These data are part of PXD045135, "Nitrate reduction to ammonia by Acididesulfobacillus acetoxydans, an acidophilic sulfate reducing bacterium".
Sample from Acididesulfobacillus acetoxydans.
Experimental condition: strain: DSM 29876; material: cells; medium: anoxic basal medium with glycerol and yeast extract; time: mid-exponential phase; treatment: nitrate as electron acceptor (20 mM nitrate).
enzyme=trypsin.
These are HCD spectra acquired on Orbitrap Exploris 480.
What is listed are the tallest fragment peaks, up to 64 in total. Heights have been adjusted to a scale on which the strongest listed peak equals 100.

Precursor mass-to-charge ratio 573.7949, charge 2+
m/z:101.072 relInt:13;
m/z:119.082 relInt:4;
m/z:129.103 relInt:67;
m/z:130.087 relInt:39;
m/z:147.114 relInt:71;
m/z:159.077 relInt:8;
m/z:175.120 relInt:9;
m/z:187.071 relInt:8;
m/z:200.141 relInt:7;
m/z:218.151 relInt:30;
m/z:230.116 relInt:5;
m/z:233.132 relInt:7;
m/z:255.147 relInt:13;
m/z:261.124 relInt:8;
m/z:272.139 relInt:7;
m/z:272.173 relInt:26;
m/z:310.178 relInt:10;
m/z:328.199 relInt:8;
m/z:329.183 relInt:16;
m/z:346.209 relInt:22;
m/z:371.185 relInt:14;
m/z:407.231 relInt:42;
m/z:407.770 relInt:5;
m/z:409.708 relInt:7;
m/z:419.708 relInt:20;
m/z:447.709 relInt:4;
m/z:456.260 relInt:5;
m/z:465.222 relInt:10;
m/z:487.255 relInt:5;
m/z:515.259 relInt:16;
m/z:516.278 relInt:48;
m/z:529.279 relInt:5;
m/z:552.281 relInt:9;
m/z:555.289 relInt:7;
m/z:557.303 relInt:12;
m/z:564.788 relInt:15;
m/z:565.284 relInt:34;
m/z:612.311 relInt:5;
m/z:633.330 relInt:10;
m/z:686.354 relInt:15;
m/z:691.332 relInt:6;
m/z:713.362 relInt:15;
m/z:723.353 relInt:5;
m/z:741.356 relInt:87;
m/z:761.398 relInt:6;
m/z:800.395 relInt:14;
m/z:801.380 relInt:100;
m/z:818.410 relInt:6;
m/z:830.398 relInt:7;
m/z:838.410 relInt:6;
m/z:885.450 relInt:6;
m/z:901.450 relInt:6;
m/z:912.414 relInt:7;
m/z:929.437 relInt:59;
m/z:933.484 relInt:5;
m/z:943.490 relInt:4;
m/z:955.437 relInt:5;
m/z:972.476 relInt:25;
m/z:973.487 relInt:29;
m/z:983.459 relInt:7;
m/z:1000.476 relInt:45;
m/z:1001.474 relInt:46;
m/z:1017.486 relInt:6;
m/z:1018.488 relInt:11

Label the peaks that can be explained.
y1 +K (147.114), y2 +A (218.151), y3 +Q (346.209), y6 +ETD (691.332), y9++ +ALR (516.278), b2 +DA (187.071), b4 +LR (456.260), b6 +ET (686.354), b7 +D (801.380), b8 +Q (929.437), b8++ (465.222), b9 +A (1000.476), y1-H2O (129.103), y1-NH3 (130.087), y2-H2O (200.141), y3-H2O (328.199), y3-NH3 (329.183), y7-NH3 (830.398), y8-NH3 (943.490), b8-NH3 (912.414), b9-NH3 (983.459), a2 (159.077), a9 (972.476), p-H2O++ (564.788), p-NH3++ (565.284), immonium Q (101.072), a9 iso1 (973.487)

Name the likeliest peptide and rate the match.
#1 DALRETDQAK [99%]
Looks chimeric with: TQREPEPYK (2+, m/z 574.29): b2 (230.116), y2 (310.178), y3 (407.231), b4 (515.259), b5 (612.311), y5 (633.330), b6 (741.356), b7 (838.410), b8 (1001.474)